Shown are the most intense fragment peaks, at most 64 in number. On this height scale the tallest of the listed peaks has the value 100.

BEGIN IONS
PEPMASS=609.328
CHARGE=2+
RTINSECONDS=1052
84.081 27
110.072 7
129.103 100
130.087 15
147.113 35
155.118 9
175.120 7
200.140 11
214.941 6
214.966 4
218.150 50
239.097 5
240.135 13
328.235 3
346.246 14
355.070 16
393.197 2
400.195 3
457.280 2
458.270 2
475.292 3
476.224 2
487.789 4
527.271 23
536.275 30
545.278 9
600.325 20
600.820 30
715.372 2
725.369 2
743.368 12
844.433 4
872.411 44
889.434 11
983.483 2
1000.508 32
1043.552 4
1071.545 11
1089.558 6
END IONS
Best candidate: NERETLEKAK
Match confidence: 99%
Modifications: none; Theoretical neutral mass: 1216.6412 Da; Intensity explained: 82%; Backbone bonds with an ion: 6 of 9; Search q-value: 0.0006; Organism: Mus musculus; Neutral mass: 1216.641 Da; Stretches of unproven order: N1-E2, E4-L6
Matched peaks:
mz,ion
147.113,y1 +K
218.150,y2 +A
346.246,y3 +K
475.292,y4 +E
487.789,y8++
400.195,b3 +NER
743.368,b6 +ETL
872.411,b7 +E
1000.508,b8 +K
1071.545,b9 +A
536.275,b9++
129.103,y1-H2O
130.087,y1-NH3
200.140,y2-H2O
328.235,y3-H2O
457.280,y4-H2O
983.483,b8-NH3
527.271,b9-H2O++
715.372,a6
1043.552,a9
600.325,precursor-H2O++
600.820,precursor-NH3++
84.081,imm(K-NH3)

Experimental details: Organism(s): Mus musculus. Sample details: material: nuclear extract; extract: GFP-trap immunoprecipitate. Digestion enzyme: trypsin. Fragment spectra were generated by HCD and measured on Q Exactive HF-X.